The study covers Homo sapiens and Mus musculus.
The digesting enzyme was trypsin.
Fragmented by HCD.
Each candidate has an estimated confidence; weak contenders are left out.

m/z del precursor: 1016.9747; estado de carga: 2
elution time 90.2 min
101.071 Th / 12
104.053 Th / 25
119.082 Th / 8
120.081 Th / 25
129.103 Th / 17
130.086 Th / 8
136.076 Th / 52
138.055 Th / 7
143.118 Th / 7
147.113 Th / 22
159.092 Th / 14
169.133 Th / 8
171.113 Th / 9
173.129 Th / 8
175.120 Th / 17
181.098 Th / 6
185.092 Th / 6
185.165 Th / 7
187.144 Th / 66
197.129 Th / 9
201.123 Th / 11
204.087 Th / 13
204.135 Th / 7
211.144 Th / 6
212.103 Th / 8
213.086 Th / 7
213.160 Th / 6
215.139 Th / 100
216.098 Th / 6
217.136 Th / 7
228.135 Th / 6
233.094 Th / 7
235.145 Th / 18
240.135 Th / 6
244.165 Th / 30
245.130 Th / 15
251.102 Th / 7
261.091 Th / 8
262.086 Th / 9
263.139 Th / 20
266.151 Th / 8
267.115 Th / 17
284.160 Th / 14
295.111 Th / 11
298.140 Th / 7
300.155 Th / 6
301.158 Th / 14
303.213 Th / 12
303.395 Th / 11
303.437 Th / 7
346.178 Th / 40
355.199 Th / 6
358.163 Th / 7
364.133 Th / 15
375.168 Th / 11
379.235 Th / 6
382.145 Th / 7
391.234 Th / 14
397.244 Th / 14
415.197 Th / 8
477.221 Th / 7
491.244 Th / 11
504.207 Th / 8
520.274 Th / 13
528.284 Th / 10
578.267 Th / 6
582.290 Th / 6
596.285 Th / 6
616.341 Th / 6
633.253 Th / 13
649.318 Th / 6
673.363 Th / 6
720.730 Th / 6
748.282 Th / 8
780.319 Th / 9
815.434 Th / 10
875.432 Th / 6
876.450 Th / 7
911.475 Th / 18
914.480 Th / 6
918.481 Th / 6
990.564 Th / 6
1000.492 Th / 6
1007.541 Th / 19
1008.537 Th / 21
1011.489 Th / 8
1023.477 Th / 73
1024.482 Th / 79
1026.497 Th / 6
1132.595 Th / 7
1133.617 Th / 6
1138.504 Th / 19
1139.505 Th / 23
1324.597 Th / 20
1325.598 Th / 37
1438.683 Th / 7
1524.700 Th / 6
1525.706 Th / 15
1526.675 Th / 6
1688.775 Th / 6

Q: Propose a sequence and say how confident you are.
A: TLMYSIWDPNYEEFPK
Reliability: firm

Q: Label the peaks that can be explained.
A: 104.053 = immonium M; 120.081 = immonium F; 129.103 = y1-H2O; 130.086 = y1-NH3; 136.076 = immonium Y; 147.113 = y1; 159.092 = immonium W; 187.144 = a2; 197.129 = b2-H2O; 215.139 = b2; 244.165 = y2; 346.178 = b3; 364.133 = internal MYS-H2O; 375.168 = internal PNY; 382.145 = internal MYS; 391.234 = y3; 415.197 = internal IWD; 504.207 = internal PNYE; 520.274 = y4; 578.267 = b5-H2O; 633.253 = internal PNYEE; 649.318 = y5; 780.319 = internal PNYEEF; 1023.477 = y8; 1024.482 = y8 M+1; 1138.504 = y9; 1139.505 = y9 M+1; 1524.700 = y12

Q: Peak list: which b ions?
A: b2 and b3.

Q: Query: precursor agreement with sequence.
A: Calc. m/z 1016.9717, error +3.0 ppm.

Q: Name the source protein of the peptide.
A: Sodium-dependent neutral amino acid transporter B(0)AT1 (Slc6a19, Q9D687, Mus musculus), residues 557 to 572.